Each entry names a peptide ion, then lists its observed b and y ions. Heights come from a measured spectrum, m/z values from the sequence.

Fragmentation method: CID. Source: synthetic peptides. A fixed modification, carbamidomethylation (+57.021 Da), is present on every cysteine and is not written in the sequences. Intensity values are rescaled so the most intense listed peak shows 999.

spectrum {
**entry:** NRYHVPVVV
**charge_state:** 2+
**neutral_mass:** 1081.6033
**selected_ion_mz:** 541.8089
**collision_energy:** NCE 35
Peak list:
217.155; 47 <y2>
271.151; 8 <b2>
286.140; 253 <b4(2+)>
316.223; 7 <y3>
325.205; 13 <y6(2+)>
335.675; 22 <b5(2+)>
384.201; 105 <b6(2+)>
413.276; 414 <y4>
433.735; 658 <b7(2+)>
434.215; 658 <b3>
483.269; 999 <b8(2+)>
484.787; 14 <y8(2+)>
512.344; 53 <y5>
571.274; 62 <b4>
649.403; 10 <y6>
670.342; 775 <b5>
767.395; 5 <b6>
812.466; 7 <y7>
866.463; 75 <b7>
965.532; 8 <b8>
968.568; 1 <y8>
}

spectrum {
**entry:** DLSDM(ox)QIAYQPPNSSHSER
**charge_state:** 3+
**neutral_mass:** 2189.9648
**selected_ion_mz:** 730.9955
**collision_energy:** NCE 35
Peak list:
229.118; 34 <b2>
304.162; 4 <y2>
308.146; 3 <y5(2+)>
316.150; 20 <b3>
391.194; 16 <y3>
408.683; 10 <y7(2+)>
431.177; 19 <b4>
457.210; 50 <y8(2+)>
505.736; 999 <y9(2+)>
528.253; 13 <y4>
569.765; 61 <y10(2+)>
578.213; 35 <b5>
615.284; 20 <y5>
651.297; 240 <y11(2+)>
686.816; 672 <y12(2+)>
702.317; 20 <y6>
706.271; 61 <b6>
743.358; 129 <y13(2+)>
807.387; 159 <y14(2+)>
816.359; 13 <y7>
819.355; 121 <b7>
880.905; 169 <y15(2+)>
890.392; 81 <b8>
900.896; 19 <b16(2+)>
913.412; 48 <y8>
938.418; 261 <y16(2+)>
944.413; 9 <b17(2+)>
1008.934; 14 <b18(2+)>
1010.465; 240 <y9>
1053.456; 80 <b9>
1138.524; 8 <y10>
1181.514; 197 <b10>
1278.567; 2 <b11>
1301.587; 6 <y11>
1372.624; 2 <y12>
1375.620; 1 <b12>
1485.708; 1 <y13>
1489.663; 1 <b13>
1663.727; 1 <b15>
}

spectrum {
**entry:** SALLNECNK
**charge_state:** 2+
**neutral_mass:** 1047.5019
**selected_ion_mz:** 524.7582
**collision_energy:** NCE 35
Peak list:
159.076; 52 <b2>
261.156; 57 <y2>
272.160; 467 <b3>
275.618; 7 <y4(2+)>
332.640; 3 <y5(2+)>
385.245; 379 <b4>
389.182; 20 <y6(2+)>
421.186; 194 <y3>
445.724; 999 <y7(2+)>
481.242; 34 <y8(2+)>
499.287; 132 <b5>
550.229; 196 <y4>
628.330; 84 <b6>
664.272; 979 <y5>
777.356; 721 <y6>
788.361; 36 <b7>
890.440; 300 <y7>
902.404; 76 <b8>
961.477; 7 <y8>
}

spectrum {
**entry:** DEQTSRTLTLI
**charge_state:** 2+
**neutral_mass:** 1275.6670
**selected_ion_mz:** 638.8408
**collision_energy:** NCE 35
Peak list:
245.077; 343 <b2>
245.186; 343 <y2>
346.234; 237 <y3>
359.162; 25 <b6(2+)>
373.135; 32 <b3>
402.253; 41 <y7(2+)>
459.318; 58 <y4>
466.228; 63 <b8(2+)>
474.183; 93 <b4>
516.751; 377 <b9(2+)>
516.806; 377 <y9(2+)>
561.215; 267 <b5>
573.293; 999 <b10(2+)>
581.327; 68 <y10(2+)>
716.466; 59 <y6>
717.316; 155 <b6>
803.499; 80 <y7>
818.364; 103 <b7>
904.546; 109 <y8>
931.448; 718 <b8>
1032.496; 712 <b9>
1032.605; 712 <y9>
1145.580; 67 <b10>
}

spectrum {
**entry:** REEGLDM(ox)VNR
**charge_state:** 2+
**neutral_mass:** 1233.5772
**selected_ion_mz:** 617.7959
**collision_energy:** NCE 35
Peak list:
175.119; 20 <y1>
286.151; 46 <b2>
289.162; 14 <y2>
293.153; 4 <b5(2+)>
382.192; 3 <y6(2+)>
388.230; 22 <y3>
410.703; 5 <y7(2+)>
415.194; 185 <b3>
424.184; 13 <b7(2+)>
472.215; 97 <b4>
473.719; 5 <b8(2+)>
475.224; 4 <y8(2+)>
530.740; 18 <b9(2+)>
535.266; 494 <y4>
539.745; 14 <y9(2+)>
585.299; 56 <b5>
650.293; 31 <y5>
700.326; 999 <b6>
763.377; 8 <y6>
820.398; 147 <y7>
847.361; 54 <b7>
946.430; 61 <b8>
949.441; 35 <y8>
1060.473; 100 <b9>
1078.483; 64 <y9>
}

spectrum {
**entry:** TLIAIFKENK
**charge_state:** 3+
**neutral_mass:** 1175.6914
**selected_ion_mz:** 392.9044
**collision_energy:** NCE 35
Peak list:
131.081; 1 <y2(2+)>
147.113; 1 <y1>
215.139; 90 <b2>
259.650; 1 <y4(2+)>
261.156; 15 <y2>
328.223; 4 <b3>
333.184; 3 <y5(2+)>
389.727; 1 <y6(2+)>
399.260; 1 <b4>
425.245; 49 <y7(2+)>
458.779; 5 <b8(2+)>
481.787; 999 <y8(2+)>
512.344; 1 <b5>
515.800; 1 <b9(2+)>
518.293; 4 <y4>
538.329; 101 <y9(2+)>
659.413; 1 <b6>
665.362; 6 <y5>
778.446; 6 <y6>
787.508; 1 <b7>
849.483; 1 <y7>
916.550; 1 <b8>
}

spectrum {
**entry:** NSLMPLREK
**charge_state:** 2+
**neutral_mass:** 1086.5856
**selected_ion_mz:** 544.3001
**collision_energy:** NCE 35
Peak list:
202.082; 61 <b2>
273.174; 1 <y4(2+)>
276.155; 9 <y2>
315.166; 472 <b3>
321.700; 36 <y5(2+)>
387.221; 28 <y6(2+)>
432.257; 23 <y3>
443.763; 145 <y7(2+)>
446.207; 74 <b4>
471.247; 5 <b8(2+)>
487.279; 97 <y8(2+)>
642.393; 999 <y5>
656.344; 4 <b6>
773.434; 371 <y6>
812.445; 24 <b7>
886.518; 85 <y7>
941.487; 45 <b8>
973.550; 4 <y8>
}

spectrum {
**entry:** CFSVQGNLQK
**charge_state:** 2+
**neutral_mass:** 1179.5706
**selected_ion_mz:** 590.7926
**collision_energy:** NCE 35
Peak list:
275.171; 44 <y2>
280.164; 365 <y5(2+)>
308.106; 325 <b2>
344.193; 7 <y6(2+)>
388.255; 74 <y3>
393.727; 8 <y7(2+)>
395.138; 177 <b3>
437.243; 8 <y8(2+)>
494.207; 61 <b4>
502.298; 68 <y4>
510.777; 9 <y9(2+)>
559.320; 560 <y5>
622.265; 127 <b5>
679.287; 14 <b6>
687.378; 600 <y6>
786.447; 257 <y7>
793.330; 21 <b7>
873.479; 999 <y8>
906.414; 59 <b8>
1020.547; 18 <y9>
1034.472; 84 <b9>
}

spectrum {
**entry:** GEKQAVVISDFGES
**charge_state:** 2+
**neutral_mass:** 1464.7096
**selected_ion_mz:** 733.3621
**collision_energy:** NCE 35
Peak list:
235.092; 12 <y2>
292.114; 15 <y3>
315.166; 6 <b3>
356.703; 1 <b7(2+)>
413.245; 4 <b8(2+)>
439.182; 97 <y4>
443.225; 35 <b4>
456.761; 2 <b9(2+)>
514.262; 86 <b5>
514.275; 86 <b10(2+)>
554.209; 59 <y5>
587.809; 25 <b11(2+)>
613.330; 579 <b6>
616.320; 19 <b12(2+)>
640.330; 55 <y12(2+)>
641.241; 666 <y6>
680.841; 310 <b13(2+)>
704.851; 26 <y13(2+)>
712.399; 658 <b7>
754.325; 508 <y7>
825.483; 999 <b8>
853.394; 552 <y8>
912.515; 100 <b9>
952.462; 122 <y9>
1023.499; 34 <y10>
1027.542; 107 <b10>
1151.558; 22 <y11>
1174.610; 89 <b11>
1231.632; 30 <b12>
1279.653; 3 <y12>
}

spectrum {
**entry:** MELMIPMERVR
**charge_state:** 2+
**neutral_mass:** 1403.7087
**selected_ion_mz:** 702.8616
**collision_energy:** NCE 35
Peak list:
261.090; 132 <b2>
274.187; 30 <y2>
374.174; 357 <b3>
394.216; 139 <y6(2+)>
430.288; 119 <y3>
450.758; 55 <y7(2+)>
505.215; 129 <b4>
516.278; 48 <y8(2+)>
559.331; 19 <y4>
566.272; 17 <b9(2+)>
572.820; 999 <y9(2+)>
615.806; 26 <b10(2+)>
618.299; 75 <b5>
637.341; 42 <y10(2+)>
690.372; 37 <y5>
715.352; 8 <b6>
787.424; 595 <y6>
846.392; 8 <b7>
900.508; 69 <y7>
975.435; 14 <b8>
1031.549; 35 <y8>
1131.536; 29 <b9>
1144.633; 16 <y9>
1230.604; 93 <b10>
1273.676; 3 <y10>
}

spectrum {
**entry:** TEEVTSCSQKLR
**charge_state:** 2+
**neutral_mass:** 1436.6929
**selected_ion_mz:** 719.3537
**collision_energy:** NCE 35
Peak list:
231.098; 126 <b2>
288.203; 73 <y2>
360.140; 263 <b3>
396.213; 8 <y6(2+)>
416.298; 88 <y3>
439.729; 28 <y7(2+)>
459.209; 82 <b4>
490.253; 120 <y8(2+)>
539.787; 254 <y9(2+)>
544.357; 77 <y4>
560.256; 39 <b5>
604.309; 615 <y10(2+)>
631.389; 183 <y5>
632.298; 59 <b11(2+)>
647.288; 26 <b6>
668.830; 65 <y11(2+)>
791.419; 270 <y6>
807.319; 13 <b7>
878.451; 631 <y7>
894.351; 5 <b8>
979.499; 999 <y8>
1022.410; 23 <b9>
1078.567; 198 <y9>
1150.505; 18 <b10>
1207.610; 115 <y10>
1263.589; 87 <b11>
1336.653; 2 <y11>
}

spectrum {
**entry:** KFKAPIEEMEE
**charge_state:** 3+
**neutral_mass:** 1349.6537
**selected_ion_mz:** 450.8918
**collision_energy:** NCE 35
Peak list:
148.060; 209 <y1>
238.155; 1 <b4(2+)>
276.171; 10 <b2>
277.103; 28 <y2>
343.223; 13 <b6(2+)>
404.266; 5 <b3>
407.745; 14 <b7(2+)>
408.144; 14 <y3>
472.266; 43 <b8(2+)>
475.303; 16 <b4>
537.186; 22 <y4>
537.786; 474 <b9(2+)>
538.252; 410 <y9(2+)>
572.355; 2 <b5>
602.308; 999 <b10(2+)>
611.787; 11 <y10(2+)>
666.229; 2 <y5>
685.440; 5 <b6>
779.313; 1 <y6>
814.482; 3 <b7>
876.366; 1 <y7>
943.525; 2 <b8>
947.403; 1 <y8>
1074.565; 1 <b9>
1075.498; 5 <y9>
}

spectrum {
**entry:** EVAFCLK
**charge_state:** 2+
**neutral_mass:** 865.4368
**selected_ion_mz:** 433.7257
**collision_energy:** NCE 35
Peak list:
147.113; 67 <y1>
229.118; 44 <b2>
260.197; 270 <y2>
284.152; 22 <y4(2+)>
300.155; 6 <b3>
420.228; 999 <y3>
447.224; 10 <b4>
567.296; 316 <y4>
607.254; 67 <b5>
638.333; 287 <y5>
720.339; 19 <b6>
737.401; 5 <y6>
}